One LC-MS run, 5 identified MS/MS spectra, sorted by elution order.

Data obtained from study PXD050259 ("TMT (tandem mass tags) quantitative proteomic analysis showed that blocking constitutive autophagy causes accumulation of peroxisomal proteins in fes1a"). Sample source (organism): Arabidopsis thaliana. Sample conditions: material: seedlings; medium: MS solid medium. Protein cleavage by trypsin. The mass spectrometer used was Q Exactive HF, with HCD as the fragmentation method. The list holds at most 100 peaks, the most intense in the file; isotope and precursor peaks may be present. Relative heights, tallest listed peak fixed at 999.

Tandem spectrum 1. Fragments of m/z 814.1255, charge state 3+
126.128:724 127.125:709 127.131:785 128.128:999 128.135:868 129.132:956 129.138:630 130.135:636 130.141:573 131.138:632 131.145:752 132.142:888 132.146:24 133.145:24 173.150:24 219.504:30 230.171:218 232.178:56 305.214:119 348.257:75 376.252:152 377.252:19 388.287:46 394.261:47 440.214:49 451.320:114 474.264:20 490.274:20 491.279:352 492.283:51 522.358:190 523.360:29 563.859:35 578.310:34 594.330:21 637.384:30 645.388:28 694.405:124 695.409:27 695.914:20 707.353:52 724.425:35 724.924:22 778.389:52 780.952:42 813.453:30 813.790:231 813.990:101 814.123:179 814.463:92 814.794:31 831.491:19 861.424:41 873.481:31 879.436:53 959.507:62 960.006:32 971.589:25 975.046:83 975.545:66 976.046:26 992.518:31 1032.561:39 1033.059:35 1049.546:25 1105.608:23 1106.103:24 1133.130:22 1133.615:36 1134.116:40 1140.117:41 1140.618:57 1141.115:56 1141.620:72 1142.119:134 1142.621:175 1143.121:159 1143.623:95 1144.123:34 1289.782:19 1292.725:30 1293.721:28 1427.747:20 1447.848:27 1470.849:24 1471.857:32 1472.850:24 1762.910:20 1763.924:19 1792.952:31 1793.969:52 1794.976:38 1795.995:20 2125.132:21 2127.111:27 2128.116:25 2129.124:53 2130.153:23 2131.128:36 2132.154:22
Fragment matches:
m/z 451.32: y1 +K[TMTpro]
m/z 522.36: y2 +A
m/z 637.38: y3 +D
m/z 694.41: y4 +G
m/z 563.86: y5^2 +K[TMTpro]
m/z 1289.78: y6 +Y
m/z 645.39: y6^2
m/z 1447.85: y8 +GT
m/z 724.43: y8^2
m/z 831.49: y10^2 +TL
m/z 975.05: y13^2 +SEA
m/z 1032.56: y14^2 +N[Deamidated]
m/z 376.25: b1 +[TMTpro]-A
m/z 491.28: b2 +N[Deamidated]
m/z 578.31: b3 +S
m/z 707.35: b4 +E
m/z 778.39: b5 +A
m/z 879.44: b6 +T
m/z 992.52: b7 +L
m/z 1049.55: b8 +G
m/z 873.48: b11^2 +TYK[TMTpro]
m/z 959.51: b13^2 +GD
m/z 861.42: b6-H2O
m/z 348.26: a1
m/z 813.79: precursor^3
m/z 305.21: tag ion
m/z 126.13: reporter
m/z 127.13: reporter
m/z 127.13: reporter
m/z 128.13: reporter
m/z 128.14: reporter
m/z 129.13: reporter
m/z 129.14: reporter
m/z 130.14: reporter
m/z 130.14: reporter
m/z 131.14: reporter
m/z 131.15: reporter
m/z 132.14: reporter
m/z 132.15: reporter
m/z 133.15: reporter
m/z 377.25: b1 isotope
m/z 492.28: b2 isotope
m/z 523.36: y2 isotope
m/z 695.41: y4 isotope
m/z 724.92: y8^2 isotope
m/z 814.12: precursor^3 isotope
m/z 814.46: precursor^3 2nd isotope
m/z 814.79: precursor^3 3rd isotope
m/z 960.01: b13^2 isotope
m/z 975.55: y13^2 isotope
m/z 976.05: y13^2 2nd isotope
m/z 1033.06: y14^2 isotope
Proposed sequence: [TMTpro]-AN[Deamidated]SEATLGTYK[TMTpro]GDAK[TMTpro] via the M+1 peak
Confidence in the match: high
Other candidates: n/a

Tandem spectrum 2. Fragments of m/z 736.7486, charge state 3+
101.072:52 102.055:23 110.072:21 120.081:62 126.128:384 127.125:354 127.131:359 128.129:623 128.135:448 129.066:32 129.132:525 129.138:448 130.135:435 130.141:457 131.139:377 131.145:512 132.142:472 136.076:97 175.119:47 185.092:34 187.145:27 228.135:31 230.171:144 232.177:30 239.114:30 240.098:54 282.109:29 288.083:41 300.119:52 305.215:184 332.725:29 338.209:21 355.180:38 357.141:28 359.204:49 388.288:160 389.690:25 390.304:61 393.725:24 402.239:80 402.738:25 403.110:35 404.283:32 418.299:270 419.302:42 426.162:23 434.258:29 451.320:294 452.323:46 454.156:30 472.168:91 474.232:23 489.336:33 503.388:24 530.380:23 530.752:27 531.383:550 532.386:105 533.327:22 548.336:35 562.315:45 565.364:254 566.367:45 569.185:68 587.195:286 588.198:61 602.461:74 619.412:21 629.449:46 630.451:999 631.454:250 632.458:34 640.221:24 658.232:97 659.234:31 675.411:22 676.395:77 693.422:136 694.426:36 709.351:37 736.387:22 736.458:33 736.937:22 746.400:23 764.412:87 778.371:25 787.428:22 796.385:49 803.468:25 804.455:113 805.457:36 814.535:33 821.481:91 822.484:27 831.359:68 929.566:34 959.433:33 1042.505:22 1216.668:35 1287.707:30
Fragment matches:
m/z 451.32: y1 +K[TMTpro]
m/z 565.36: y2 +N
m/z 693.42: y3 +Q
m/z 821.48: y4 +Q
m/z 418.30: b1 +[TMTpro]-L
m/z 531.38: b2 +L
m/z 630.45: b3 +V
m/z 814.54: b5 +PS
m/z 929.57: b6 +D
m/z 548.34: y2-NH3
m/z 675.41: y3-H2O
m/z 676.40: y3-NH3
m/z 803.47: y4-H2O
m/z 804.46: y4-NH3
m/z 390.30: a1
m/z 503.39: a2
m/z 602.46: a3
m/z 185.09: internal PS
m/z 228.14: internal VQ
m/z 282.11: internal PSD-H2O
m/z 288.08: internal DGD
m/z 300.12: internal PSD
m/z 357.14: internal PSDG
m/z 403.11: internal DGDD
m/z 472.17: internal PSDGD
m/z 587.20: internal PSDGDD
m/z 101.07: Imm-Q
m/z 305.22: tag ion
m/z 126.13: reporter
m/z 127.13: reporter
m/z 127.13: reporter
m/z 128.13: reporter
m/z 128.14: reporter
m/z 129.13: reporter
m/z 129.14: reporter
m/z 130.14: reporter
m/z 130.14: reporter
m/z 131.14: reporter
m/z 131.15: reporter
m/z 132.14: reporter
m/z 419.30: b1 isotope
m/z 452.32: y1 isotope
m/z 532.39: b2 isotope
m/z 566.37: y2 isotope
m/z 588.20: internal PSDGDD isotope
m/z 631.45: b3 isotope
m/z 632.46: b3 2nd isotope
m/z 694.43: y3 isotope
m/z 805.46: y4-NH3 isotope
m/z 822.48: y4 isotope
Proposed sequence: [TMTpro]-LLVPSDGDDAVQQNK[TMTpro] via the M+1 peak
Confidence in the match: very high
Other candidates: n/a

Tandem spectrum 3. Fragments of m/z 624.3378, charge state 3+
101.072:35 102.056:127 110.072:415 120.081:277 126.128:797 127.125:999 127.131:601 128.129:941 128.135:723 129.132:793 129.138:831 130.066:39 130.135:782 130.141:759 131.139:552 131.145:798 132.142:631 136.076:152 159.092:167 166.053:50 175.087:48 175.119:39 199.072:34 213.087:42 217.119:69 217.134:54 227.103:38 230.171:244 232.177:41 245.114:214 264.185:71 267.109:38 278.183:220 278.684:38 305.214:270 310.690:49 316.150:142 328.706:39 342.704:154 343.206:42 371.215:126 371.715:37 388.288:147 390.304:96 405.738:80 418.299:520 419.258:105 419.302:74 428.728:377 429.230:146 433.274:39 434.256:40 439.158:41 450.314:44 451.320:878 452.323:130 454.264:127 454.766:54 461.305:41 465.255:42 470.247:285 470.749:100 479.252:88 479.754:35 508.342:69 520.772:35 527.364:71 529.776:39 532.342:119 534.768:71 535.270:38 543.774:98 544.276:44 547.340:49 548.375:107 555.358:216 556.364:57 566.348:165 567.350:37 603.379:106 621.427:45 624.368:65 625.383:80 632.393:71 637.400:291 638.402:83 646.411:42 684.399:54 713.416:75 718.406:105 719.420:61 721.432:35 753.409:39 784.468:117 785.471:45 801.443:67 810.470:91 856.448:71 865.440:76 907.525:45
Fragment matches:
m/z 451.32: y1 +K[TMTpro]
m/z 637.40: y2 +W
m/z 784.47: y3 +F
m/z 418.30: b1 +[TMTpro]-L
m/z 555.36: b2 +H
m/z 278.18: b2^2
m/z 684.40: b3 +E
m/z 342.70: b3^2
m/z 371.22: b4^2 +G
m/z 856.45: b5 +D
m/z 428.73: b5^2
m/z 479.25: b6^2 +T
m/z 543.77: b7^2 +E
m/z 310.69: y2-NH3^2
m/z 470.25: b6-H2O^2
m/z 534.77: b7-H2O^2
m/z 390.30: a1
m/z 527.36: a2
m/z 267.11: internal HE
m/z 439.16: internal HEGD
m/z 102.06: Imm-E
m/z 110.07: Imm-H
m/z 120.08: Imm-F
m/z 159.09: Imm-W
m/z 305.21: tag ion
m/z 126.13: reporter
m/z 127.13: reporter
m/z 127.13: reporter
m/z 128.13: reporter
m/z 128.14: reporter
m/z 129.13: reporter
m/z 129.14: reporter
m/z 130.14: reporter
m/z 130.14: reporter
m/z 131.14: reporter
m/z 131.15: reporter
m/z 132.14: reporter
m/z 278.68: b2^2 isotope
m/z 343.21: b3^2 isotope
m/z 371.72: b4^2 isotope
m/z 419.30: b1 isotope
m/z 429.23: b5^2 isotope
m/z 452.32: y1 isotope
m/z 470.75: b6-H2O^2 isotope
m/z 479.75: b6^2 isotope
m/z 535.27: b7-H2O^2 isotope
m/z 544.28: b7^2 isotope
m/z 556.36: b2 isotope
m/z 638.40: y2 isotope
m/z 785.47: y3 isotope
Proposed sequence: [TMTpro]-LHEGDTEFWK[TMTpro] via the M+1 peak
Confidence in the match: very high
Other candidates: n/a

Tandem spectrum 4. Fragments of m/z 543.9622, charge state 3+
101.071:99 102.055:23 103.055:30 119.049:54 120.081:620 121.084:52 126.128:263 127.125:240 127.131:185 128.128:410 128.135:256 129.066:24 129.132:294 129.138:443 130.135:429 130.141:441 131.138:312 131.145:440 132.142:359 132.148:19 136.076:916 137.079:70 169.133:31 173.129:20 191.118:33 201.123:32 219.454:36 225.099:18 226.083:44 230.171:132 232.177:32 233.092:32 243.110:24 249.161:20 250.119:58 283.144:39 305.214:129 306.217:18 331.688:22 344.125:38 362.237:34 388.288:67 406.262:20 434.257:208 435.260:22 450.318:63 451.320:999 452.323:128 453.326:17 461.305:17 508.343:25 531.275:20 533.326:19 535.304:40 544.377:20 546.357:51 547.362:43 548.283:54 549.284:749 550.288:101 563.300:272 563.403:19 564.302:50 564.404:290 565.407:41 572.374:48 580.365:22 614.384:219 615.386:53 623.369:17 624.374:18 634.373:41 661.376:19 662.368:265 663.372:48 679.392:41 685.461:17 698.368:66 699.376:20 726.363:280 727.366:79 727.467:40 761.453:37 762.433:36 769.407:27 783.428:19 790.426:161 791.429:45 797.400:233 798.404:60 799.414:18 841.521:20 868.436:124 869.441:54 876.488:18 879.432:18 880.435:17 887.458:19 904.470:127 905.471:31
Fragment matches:
m/z 451.32: y1 +K[TMTpro]
m/z 614.38: y2 +Y
m/z 761.45: y3 +F
m/z 434.26: b1 +[TMTpro]-E
m/z 563.30: b2 +E
m/z 726.36: b3 +Y
m/z 797.40: b4 +A
m/z 868.44: b5 +A
m/z 406.26: a1
m/z 535.30: a2
m/z 698.37: a3
m/z 769.41: a4
m/z 102.06: Imm-E
m/z 120.08: Imm-F
m/z 136.08: Imm-Y
m/z 305.21: tag ion
m/z 126.13: reporter
m/z 127.13: reporter
m/z 127.13: reporter
m/z 128.13: reporter
m/z 128.14: reporter
m/z 129.13: reporter
m/z 129.14: reporter
m/z 130.14: reporter
m/z 130.14: reporter
m/z 131.14: reporter
m/z 131.15: reporter
m/z 132.14: reporter
m/z 132.15: reporter
m/z 121.08: Imm-F isotope
m/z 137.08: Imm-Y isotope
m/z 306.22: tag ion isotope
m/z 435.26: b1 isotope
m/z 452.32: y1 isotope
m/z 453.33: y1 2nd isotope
m/z 564.30: b2 isotope
m/z 615.39: y2 isotope
m/z 699.38: a3 isotope
m/z 727.37: b3 isotope
m/z 798.40: b4 isotope
m/z 799.41: b4 2nd isotope
m/z 869.44: b5 isotope
Proposed sequence: [TMTpro]-EEYAAFYK[TMTpro] via the M+1 peak
Confidence in the match: high
Other candidates: n/a

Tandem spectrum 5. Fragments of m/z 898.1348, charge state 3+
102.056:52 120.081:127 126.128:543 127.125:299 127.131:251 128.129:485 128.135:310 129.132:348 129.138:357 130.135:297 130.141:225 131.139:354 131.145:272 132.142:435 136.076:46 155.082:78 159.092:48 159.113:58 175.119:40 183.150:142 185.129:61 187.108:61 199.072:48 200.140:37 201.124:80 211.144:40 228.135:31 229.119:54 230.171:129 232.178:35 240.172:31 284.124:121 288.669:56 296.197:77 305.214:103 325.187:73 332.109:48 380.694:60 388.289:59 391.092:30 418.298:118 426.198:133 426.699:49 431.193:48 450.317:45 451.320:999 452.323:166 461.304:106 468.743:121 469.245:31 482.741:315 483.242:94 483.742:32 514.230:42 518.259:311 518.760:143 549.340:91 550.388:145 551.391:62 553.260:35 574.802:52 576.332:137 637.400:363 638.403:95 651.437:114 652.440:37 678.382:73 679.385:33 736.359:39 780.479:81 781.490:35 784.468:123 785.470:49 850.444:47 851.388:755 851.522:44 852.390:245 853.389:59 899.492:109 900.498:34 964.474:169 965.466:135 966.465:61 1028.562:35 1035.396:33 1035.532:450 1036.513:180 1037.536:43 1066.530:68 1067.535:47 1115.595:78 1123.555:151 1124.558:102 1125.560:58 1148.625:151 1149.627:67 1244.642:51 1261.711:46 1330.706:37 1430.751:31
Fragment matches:
m/z 451.32: y1 +K[TMTpro]
m/z 637.40: y2 +W
m/z 784.47: y3 +F
m/z 461.30: b2 +[TMTpro]-GV
m/z 576.33: b3 +D
m/z 736.36: b4 +C[Carbamidomethyl]
m/z 851.39: b5 +D
m/z 964.47: b6 +I
m/z 1330.71: b10-H2O
m/z 332.11: internal SED
m/z 391.09: internal DC[Carbamidomethyl]D
m/z 102.06: Imm-E
m/z 120.08: Imm-F
m/z 159.09: Imm-W
m/z 305.21: tag ion
m/z 126.13: reporter
m/z 127.13: reporter
m/z 127.13: reporter
m/z 128.13: reporter
m/z 128.14: reporter
m/z 129.13: reporter
m/z 129.14: reporter
m/z 130.14: reporter
m/z 130.14: reporter
m/z 131.14: reporter
m/z 131.15: reporter
m/z 132.14: reporter
m/z 452.32: y1 isotope
m/z 638.40: y2 isotope
m/z 785.47: y3 isotope
m/z 852.39: b5 isotope
m/z 853.39: b5 2nd isotope
Proposed sequence: [TMTpro]-GVDC[Carbamidomethyl]DIALLSVESEDFWK[TMTpro] via the M+1 peak
Confidence in the match: very high
Other candidates: n/a